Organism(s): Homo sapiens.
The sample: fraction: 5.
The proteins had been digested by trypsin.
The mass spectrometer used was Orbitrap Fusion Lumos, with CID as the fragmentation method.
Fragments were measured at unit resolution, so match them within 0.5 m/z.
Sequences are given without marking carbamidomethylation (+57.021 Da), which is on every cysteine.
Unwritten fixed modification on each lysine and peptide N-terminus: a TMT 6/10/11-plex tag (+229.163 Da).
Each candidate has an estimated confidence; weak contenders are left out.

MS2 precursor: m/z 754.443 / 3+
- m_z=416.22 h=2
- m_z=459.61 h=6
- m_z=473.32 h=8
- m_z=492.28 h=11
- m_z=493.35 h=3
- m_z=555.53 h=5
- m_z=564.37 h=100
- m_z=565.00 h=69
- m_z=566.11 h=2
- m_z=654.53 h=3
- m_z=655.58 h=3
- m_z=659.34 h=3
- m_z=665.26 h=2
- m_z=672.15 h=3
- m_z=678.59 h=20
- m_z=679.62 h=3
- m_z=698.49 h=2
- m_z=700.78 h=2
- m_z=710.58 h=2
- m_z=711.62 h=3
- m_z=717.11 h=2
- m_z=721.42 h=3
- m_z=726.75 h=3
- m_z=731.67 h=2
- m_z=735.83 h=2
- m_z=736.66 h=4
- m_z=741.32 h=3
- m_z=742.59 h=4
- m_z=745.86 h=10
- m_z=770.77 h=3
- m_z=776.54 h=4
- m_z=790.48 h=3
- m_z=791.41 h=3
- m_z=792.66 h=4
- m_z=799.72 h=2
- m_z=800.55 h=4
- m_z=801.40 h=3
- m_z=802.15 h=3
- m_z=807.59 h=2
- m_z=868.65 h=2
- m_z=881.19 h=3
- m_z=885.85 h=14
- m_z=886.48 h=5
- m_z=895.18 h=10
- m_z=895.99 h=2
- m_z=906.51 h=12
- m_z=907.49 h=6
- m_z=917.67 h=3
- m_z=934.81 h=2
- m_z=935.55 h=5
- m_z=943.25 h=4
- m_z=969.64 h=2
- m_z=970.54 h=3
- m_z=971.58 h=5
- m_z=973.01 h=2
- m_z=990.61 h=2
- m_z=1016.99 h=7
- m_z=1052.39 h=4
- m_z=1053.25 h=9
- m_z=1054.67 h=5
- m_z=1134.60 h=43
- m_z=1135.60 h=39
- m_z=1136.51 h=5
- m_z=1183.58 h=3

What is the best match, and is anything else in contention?
- FDWLDLDPLSKPK, almost certain, 99%

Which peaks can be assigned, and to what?
473.32 y2, 492.28 b2, 493.35 b2+i, 564.37 y6^2, 678.59 y8^2, 791.41 b4, 792.66 y10^2, 885.85 y11^2, 895.18 b11^2, 906.51 b5, 907.49 b5+i, 917.67 y4, 1134.60 b7, 1135.60 b7+i

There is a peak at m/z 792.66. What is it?
Peak m/z 792.66 -> y10^2: the last 10 residues (LDLDPLSKPK), charge 2+.

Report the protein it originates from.
Phosphatidylinositol 4-phosphate 3-kinase C2 domain-containing subunit alpha (PIK3C2A, O00443), residues 268 to 280.

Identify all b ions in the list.
b2, b4, b5, b7 and b11.

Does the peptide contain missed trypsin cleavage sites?
The peptide contains none.